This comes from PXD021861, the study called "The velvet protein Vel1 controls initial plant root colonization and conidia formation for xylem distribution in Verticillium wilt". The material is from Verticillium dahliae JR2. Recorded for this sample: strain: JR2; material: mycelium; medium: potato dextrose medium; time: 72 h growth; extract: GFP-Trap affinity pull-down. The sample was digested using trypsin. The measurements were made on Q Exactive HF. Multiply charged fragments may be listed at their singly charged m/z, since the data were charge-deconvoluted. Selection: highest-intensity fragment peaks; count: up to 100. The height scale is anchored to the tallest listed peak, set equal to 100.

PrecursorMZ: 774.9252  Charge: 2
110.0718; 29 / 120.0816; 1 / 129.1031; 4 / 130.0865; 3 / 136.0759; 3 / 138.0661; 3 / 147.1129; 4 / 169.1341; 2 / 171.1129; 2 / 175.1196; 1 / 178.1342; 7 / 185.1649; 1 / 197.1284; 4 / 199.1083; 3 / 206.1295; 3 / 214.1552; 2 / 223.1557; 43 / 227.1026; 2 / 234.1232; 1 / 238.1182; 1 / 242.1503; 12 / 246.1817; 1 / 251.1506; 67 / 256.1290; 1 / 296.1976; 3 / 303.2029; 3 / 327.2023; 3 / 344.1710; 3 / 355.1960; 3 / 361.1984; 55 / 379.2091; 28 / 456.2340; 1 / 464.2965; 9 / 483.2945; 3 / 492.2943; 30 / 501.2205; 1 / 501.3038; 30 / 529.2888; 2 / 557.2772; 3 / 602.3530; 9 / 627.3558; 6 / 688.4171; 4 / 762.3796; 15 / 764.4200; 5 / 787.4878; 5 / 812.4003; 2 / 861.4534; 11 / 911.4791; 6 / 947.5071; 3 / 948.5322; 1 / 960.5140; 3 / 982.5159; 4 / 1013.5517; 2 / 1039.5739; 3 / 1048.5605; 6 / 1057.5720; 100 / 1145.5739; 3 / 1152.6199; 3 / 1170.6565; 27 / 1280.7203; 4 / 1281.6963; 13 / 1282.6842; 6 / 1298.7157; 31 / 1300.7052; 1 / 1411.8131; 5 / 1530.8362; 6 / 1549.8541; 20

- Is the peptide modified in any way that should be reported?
  Yes: carbamidomethylation on C8.

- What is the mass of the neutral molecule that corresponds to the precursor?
  The neutral mass is 1547.836 Da, from (m/z − 1.00728) × 2.

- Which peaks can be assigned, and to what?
  147.1129,y1
246.1817,y2
303.2029,y3
501.3038,y5
602.3530,y6
762.3796,y7
861.4534,y8
960.5140,y9
1057.5720,y10
529.2888,y10++
1170.6565,y11
1298.7157,y12
1411.8131,y13
251.1506,b2
379.2091,b3
492.2943,b4
688.4171,b6
787.4878,b7
947.5071,b8
1048.5605,b9
129.1031,y1-H2O
130.0865,y1-NH3
483.2945,y5-H2O
1281.6963,y12-NH3
361.1984,b3-H2O
223.1557,a2
464.2965,a4
169.1341,int(PV-CO)
171.1129,int(TP-CO)
197.1284,int(PV)
199.1083,int(TP)
214.1552,int(LQ-CO)
238.1182,int(PTG-H2O)
242.1503,int(LQ)
256.1290,int(PTG)
296.1976,int(PVV)
355.1960,int(PTGV)
557.2772,int(PVVC[Carbamidomethyl]T)
110.0718,imm. H

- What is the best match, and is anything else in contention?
  HLQLPVVC[Carbamidomethyl]TPTGVK
Assignment confidence: 90%
Close rivals: none

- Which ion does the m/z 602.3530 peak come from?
  The peak at m/z 602.3530 is y6: the last 6 residues (TPTGVK), charge 1+.

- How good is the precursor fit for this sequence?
  From the calculated m/z, 774.9320, an error of -8.7 ppm follows.